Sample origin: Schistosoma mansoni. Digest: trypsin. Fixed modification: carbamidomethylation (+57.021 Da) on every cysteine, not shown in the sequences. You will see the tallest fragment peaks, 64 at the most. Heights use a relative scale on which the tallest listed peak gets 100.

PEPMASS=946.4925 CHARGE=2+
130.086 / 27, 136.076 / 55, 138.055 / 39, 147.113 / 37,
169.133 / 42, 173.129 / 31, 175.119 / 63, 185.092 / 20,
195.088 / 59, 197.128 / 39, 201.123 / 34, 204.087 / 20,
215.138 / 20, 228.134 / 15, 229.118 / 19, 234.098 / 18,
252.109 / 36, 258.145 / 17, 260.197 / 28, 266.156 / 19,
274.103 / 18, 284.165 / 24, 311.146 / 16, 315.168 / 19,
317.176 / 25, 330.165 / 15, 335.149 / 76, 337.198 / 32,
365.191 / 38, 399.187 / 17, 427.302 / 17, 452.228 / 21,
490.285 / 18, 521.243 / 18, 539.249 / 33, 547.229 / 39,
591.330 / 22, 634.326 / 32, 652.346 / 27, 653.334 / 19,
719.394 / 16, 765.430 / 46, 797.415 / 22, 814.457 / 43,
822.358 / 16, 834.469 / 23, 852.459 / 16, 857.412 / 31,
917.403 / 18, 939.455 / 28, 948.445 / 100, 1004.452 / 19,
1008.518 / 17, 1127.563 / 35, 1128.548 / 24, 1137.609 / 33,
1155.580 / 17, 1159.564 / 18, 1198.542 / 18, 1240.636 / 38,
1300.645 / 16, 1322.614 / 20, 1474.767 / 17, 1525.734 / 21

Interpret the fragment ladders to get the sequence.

Precursor neutral mass is 1890.970 Da (m/z 946.4925, charge state 2+).

For the y series, read from the C-terminus and start from water plus a proton (19.018):
y1 147.113: +128.095 = K
y2 260.197: +113.084 = L/I
y4 490.285: +230.088 = a gap that could be E + T
y5 591.330: +101.045 = T
y6 719.394: +128.064 = Q
y ion 1127.563: +408.169 = an unassigned stretch
y ion 1240.636: +113.073 = L/I
The last y ion falls 651.34 short of MH+, which corresponds to an unassigned stretch

b series, read from the N-terminus, beginning at a proton (1.007):
b2 195.088: +194.081 = a gap that could be G + H
b3 252.109: +57.021 = G
b4 365.191: +113.082 = L/I
b5 452.228: +87.037 = S
b6 539.249: +87.021 = S
b7 652.346: +113.097 = L/I
b8 765.430: +113.084 = L/I
b9 852.459: +87.029 = S

Given the precursor mass, the b ion at 852.459 and the y ion at 719.394 break bonds that are 321.13 apart: an unassigned stretch

Result: (194.081 Da)GLSSLLS(321.13 Da)QT(230.088 Da)LK, incomplete where a mass is shown. I and L are not distinguished.

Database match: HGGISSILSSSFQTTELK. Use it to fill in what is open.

194.081 = HG (calculated 194.080)
321.13 = SSF (calculated 321.132)
230.088 = TE (calculated 230.090)
The peptide's calculated mass is 1890.969 Da.

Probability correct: 99%
Fragment assignments:
130.09 → y1-NH3+
147.11 → y1+
195.09 → b2+
228.13 → internal GGI
234.10 → b3-H2O+
252.11 → b3+
258.15 → internal GIS
260.20 → y2+
315.17 → internal GGIS
337.20 → a4+
365.19 → b4+
452.23 → b5+
490.29 → y4+
521.24 → b6-H2O+
539.25 → b6+
591.33 → y5+
634.33 → b7-H2O+
652.35 → b7+
719.39 → y6+
765.43 → b8+
852.46 → b9+
1008.52 → b11-H2O+
1127.56 → y10+
1155.58 → b12-H2O+
1240.64 → y11+